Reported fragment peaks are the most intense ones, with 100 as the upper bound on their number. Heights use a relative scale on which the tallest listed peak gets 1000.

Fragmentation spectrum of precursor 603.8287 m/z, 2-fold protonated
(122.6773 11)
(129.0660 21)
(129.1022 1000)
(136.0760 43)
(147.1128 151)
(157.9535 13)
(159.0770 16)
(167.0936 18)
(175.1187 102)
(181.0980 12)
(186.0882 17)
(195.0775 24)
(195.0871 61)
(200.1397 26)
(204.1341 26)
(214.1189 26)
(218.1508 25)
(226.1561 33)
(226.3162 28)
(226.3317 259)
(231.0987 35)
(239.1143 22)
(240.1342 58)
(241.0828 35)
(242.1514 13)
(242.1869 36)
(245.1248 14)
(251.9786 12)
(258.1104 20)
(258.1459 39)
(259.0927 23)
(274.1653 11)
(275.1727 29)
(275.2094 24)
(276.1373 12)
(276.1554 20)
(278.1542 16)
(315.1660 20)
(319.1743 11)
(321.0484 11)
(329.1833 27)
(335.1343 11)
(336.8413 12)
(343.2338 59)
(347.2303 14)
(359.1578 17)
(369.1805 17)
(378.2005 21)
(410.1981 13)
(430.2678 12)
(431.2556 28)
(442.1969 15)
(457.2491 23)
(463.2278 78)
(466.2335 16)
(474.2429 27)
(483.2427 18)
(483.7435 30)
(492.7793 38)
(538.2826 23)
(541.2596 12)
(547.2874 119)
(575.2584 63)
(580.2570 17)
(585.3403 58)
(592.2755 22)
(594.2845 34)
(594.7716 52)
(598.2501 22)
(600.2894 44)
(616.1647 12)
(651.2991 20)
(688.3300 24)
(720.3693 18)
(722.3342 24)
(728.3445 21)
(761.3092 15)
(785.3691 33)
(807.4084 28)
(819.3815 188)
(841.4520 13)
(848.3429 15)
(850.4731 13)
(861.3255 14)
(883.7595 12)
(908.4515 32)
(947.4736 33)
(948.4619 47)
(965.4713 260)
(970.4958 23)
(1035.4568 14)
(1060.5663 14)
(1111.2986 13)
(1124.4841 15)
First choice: LKGTSKENAMK
Reliability: 0.99
Calculated mass: 1205.6438 Da; Error: -0.8 ppm; Explained intensity: 45%; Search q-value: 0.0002; Precursor neutral mass: 1205.643 Da
Peak annotations: y1 147.1128, y2 278.1542, y4 463.2278, y5 592.2755, y6 720.3693, y7 807.4084, y8 908.4515, y9 965.4713, y9^2 483.2427, y10^2 547.2874, b2 242.1869, y1-18 129.1022, y5-17 575.2584, y9-18 947.4736, y10-18^2 538.2826, b8-17 841.4520

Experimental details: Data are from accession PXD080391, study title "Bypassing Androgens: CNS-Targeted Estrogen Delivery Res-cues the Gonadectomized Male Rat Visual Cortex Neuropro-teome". The sample under study is from Rattus norvegicus. Proteins were subjected to digestion with trypsin. Which instrument? Orbitrap Exploris 480.